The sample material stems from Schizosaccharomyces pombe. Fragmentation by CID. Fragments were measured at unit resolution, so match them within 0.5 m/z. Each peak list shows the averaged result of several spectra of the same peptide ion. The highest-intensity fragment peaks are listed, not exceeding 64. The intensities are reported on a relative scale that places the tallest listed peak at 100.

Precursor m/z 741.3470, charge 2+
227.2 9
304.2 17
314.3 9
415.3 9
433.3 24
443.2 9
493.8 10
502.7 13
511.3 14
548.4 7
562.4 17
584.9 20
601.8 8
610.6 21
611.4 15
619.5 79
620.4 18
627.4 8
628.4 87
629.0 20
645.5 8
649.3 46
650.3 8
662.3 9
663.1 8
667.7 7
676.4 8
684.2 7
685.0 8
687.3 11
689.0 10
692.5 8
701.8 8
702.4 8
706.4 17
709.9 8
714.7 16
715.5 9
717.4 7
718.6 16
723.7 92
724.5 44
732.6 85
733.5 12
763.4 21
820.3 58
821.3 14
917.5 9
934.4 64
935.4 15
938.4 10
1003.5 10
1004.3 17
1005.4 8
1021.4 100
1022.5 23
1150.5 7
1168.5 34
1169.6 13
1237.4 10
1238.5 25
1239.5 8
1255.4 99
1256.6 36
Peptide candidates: {"LISFSNGNSEEER": 0.99}
Calculated mass: 1480.6794 Da
Protein: Vigilin 1 (vgl1, O59810)
Residues: 1009-1021
Residues whose order the peaks leave open: E12-R13
What each peak is:
227.2 9 b2
304.2 17 y2
314.3 9 b3
415.3 9 y3-H2O
433.3 24 y3 or a4
443.2 9 b4-H2O
493.8 10 unassigned
502.7 13 unassigned
511.3 14 y9++
548.4 7 b5
562.4 17 y4
584.9 20 y10++
601.8 8 unassigned
610.6 21 unassigned
611.4 15 unassigned
619.5 79 unassigned
620.4 18 unassigned
627.4 8 unassigned
628.4 87 y11++
629.0 20 unassigned
645.5 8 unassigned
649.3 46 y5
650.3 8 y5 isotope
662.3 9 b6
663.1 8 unassigned
667.7 7 unassigned
676.4 8 unassigned
684.2 7 unassigned
685.0 8 y12++
687.3 11 unassigned
689.0 10 unassigned
692.5 8 unassigned
701.8 8 unassigned
702.4 8 b7-NH3
706.4 17 unassigned
709.9 8 unassigned
714.7 16 unassigned
715.5 9 unassigned
717.4 7 unassigned
718.6 16 unassigned
723.7 92 unassigned
724.5 44 unassigned
732.6 85 p-H2O++
733.5 12 unassigned
763.4 21 y6
820.3 58 y7
821.3 14 y7 isotope
917.5 9 unassigned
934.4 64 y8
935.4 15 y8 isotope
938.4 10 unassigned
1003.5 10 unassigned
1004.3 17 unassigned
1005.4 8 unassigned
1021.4 100 y9
1022.5 23 y9 isotope
1150.5 7 y10-H2O
1168.5 34 y10
1169.6 13 y10 isotope
1237.4 10 unassigned
1238.5 25 y11-NH3
1239.5 8 y11-NH3 isotope
1255.4 99 y11
1256.6 36 y11 isotope